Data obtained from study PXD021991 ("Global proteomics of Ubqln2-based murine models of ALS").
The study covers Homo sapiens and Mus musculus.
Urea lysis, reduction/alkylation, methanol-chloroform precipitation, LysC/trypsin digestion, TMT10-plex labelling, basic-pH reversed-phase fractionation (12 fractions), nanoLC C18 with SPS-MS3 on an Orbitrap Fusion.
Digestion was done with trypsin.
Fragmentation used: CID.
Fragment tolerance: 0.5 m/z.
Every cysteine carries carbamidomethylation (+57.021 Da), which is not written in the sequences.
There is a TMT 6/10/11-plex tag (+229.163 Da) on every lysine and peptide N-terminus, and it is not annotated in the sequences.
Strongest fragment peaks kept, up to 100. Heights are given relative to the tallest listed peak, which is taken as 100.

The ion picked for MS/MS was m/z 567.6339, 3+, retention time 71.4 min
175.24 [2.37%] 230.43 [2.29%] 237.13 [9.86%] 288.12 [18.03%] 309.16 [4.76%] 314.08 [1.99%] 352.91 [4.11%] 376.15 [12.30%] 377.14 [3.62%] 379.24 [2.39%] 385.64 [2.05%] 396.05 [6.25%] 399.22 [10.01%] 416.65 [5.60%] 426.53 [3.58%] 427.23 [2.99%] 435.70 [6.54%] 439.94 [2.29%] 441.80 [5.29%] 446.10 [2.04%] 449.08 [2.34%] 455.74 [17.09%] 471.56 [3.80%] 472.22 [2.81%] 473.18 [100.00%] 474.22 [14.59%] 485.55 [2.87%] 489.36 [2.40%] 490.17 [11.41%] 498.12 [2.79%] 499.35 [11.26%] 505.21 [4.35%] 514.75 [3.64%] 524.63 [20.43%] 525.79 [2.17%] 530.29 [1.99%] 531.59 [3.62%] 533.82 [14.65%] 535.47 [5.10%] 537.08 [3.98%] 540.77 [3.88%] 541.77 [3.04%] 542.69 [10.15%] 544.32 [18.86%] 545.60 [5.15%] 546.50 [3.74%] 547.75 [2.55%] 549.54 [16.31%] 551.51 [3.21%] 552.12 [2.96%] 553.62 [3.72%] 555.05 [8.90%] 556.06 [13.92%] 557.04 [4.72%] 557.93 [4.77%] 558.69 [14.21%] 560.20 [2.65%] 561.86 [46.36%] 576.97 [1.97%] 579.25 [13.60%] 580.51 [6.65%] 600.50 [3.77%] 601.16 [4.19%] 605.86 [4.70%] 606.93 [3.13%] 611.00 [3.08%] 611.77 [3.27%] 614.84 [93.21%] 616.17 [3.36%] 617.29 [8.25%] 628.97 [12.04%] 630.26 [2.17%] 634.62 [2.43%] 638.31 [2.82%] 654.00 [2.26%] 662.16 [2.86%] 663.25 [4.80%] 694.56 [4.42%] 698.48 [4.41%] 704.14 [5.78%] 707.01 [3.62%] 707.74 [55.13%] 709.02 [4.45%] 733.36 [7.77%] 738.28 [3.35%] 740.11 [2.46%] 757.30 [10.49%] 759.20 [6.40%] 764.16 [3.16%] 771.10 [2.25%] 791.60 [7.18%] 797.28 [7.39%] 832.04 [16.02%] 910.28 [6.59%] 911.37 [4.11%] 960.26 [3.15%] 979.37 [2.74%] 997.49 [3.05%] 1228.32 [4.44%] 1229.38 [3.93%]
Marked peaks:
376.15: y(1) +K
473.18: y(2) +P
237.13: y(2)^2
544.32: y(3) +A
797.28: b(4)
399.22: b(4)^2
910.28: b(5) +L
455.74: b(5)^2
997.49: b(6) +S
499.35: b(6)^2
579.25: b(7)^2 +C
1228.32: b(8) +A
614.84: b(8)^2
490.17: b(6)-18^2
561.86: prec-18^3
377.14: y(1) M+1
474.22: y(2) M+1
911.37: b(5) M+1
1229.38: b(8) M+1
Peptide: HDEWLSCAPK - near certain, 99%
Modifications: only the fixed ones
Chemical formula: C70[13C]8H119N17[15N]2O21S
Calculated monoisotopic mass: 1699.8758 Da
Error: +2.4 ppm
Share of listed intensity explained: 46%
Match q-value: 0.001
Order not fixed by the main ion series: H1-W4